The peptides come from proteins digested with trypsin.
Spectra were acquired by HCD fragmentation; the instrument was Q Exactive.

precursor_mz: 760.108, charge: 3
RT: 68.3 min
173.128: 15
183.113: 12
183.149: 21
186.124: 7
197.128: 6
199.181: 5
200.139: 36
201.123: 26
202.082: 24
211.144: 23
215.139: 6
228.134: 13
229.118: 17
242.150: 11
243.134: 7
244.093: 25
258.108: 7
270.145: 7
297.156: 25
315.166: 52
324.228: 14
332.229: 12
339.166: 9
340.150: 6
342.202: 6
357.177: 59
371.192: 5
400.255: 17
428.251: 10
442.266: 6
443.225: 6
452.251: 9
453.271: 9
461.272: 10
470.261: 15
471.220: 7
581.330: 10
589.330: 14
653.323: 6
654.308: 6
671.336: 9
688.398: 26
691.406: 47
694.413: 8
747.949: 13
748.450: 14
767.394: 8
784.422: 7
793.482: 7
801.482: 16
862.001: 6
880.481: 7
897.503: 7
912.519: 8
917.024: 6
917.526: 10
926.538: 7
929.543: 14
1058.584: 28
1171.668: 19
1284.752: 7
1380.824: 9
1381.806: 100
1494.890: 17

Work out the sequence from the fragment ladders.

At charge 3+, a precursor m/z of 760.108 gives a neutral mass of 2277.302 Da.

y series, C-terminal end first, starting from the mass of water plus a proton (19.018):
y 332.229: +313.211 = an unresolved gap
y 461.272: +129.043 = a mass that would fit E
y 589.330: +128.058 = Q
y 688.398: +99.068 = V
y 801.482: +113.084 = L/I
y 929.543: +128.061 = Q
y 1058.584: +129.041 = E
y 1171.668: +113.084 = L/I
y 1284.752: +113.084 = L/I
y 1381.806: +97.054 = P
y 1494.890: +113.084 = L/I
The gap from the last y ion to the whole peptide (MH+) is 783.42, which corresponds to an unresolved gap

From the N-terminus, the b series, with one proton (1.007) as its origin:
b2 201.123: +200.116 = tentatively L/I + S, or T + V, order unknown
b3 315.166: +114.043 = N
b4 428.251: +113.085 = L/I
b6 671.336: +243.085 = tentatively D + Q, or E + N, or G + W, order unknown
b7 784.422: +113.086 = L/I
b8 897.503: +113.081 = L/I

That gives [200.116 Da]NL[243.085 Da]LLPLLEQLVQ[129.043 Da][313.211 Da]; these steps do not settle the rest. Leu and Ile weigh the same, so both are written L.

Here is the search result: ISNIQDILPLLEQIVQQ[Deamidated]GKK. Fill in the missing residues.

Gap 200.116 -> IS (200.116)
Gap 243.085 -> QD (243.086)
Gap 129.043 -> Q[Deamidated] (129.043)
Gap 313.211 -> GKK (313.211)
Calculated mass 2277.294 Da; observed 2277.302 Da.

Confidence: 0.95
Marked peaks:
- y12, 1381.806
- int. IQD, 357.177
- b3, 315.166
- y12^2+, 691.406
- int. NI-CO, 200.139
- y9, 1058.584
- b2, 201.123
- y6, 688.398
- int. QD, 244.093
- b3-H2O, 297.156
- int. SN, 202.082
- int. LP, 211.144
- int. LP-CO, 183.149
- y10, 1171.668
- y13, 1494.890
- a4, 400.255
- int. DI, 229.118
- y7, 801.482
- int. IQDI, 470.261
- a2, 173.128
- y8, 929.543
- int. ILP, 324.228
- y13^2+ iso1, 748.450
- y5, 589.330
- y13^2+, 747.949
- int. NI, 228.134
- y3, 332.229
- b2-H2O, 183.113
- int. IQ, 242.150
- int. PLLEQ, 581.330
- b4, 428.251
- y4, 461.272
- y16-NH3^2+, 917.526
- b6, 671.336
- int. PLLE, 453.271
- b7-NH3, 767.394
- y8-NH3, 912.519
- int. PLLEQI, 694.413
- int. NIQD, 471.220
- b8, 897.503
- int. EQ, 258.108
- b7, 784.422
- int. GK, 186.124
- int. LE, 243.134
- y11, 1284.752
- b8-NH3, 880.481
- int. DIL, 342.202
- y15^2+, 862.001
- int. SNIQ, 443.225
- b6-NH3, 654.308
- int. LE-CO, 215.139
- b6-H2O, 653.323
- y16-H2O^2+, 917.024
- int. LEQ, 371.192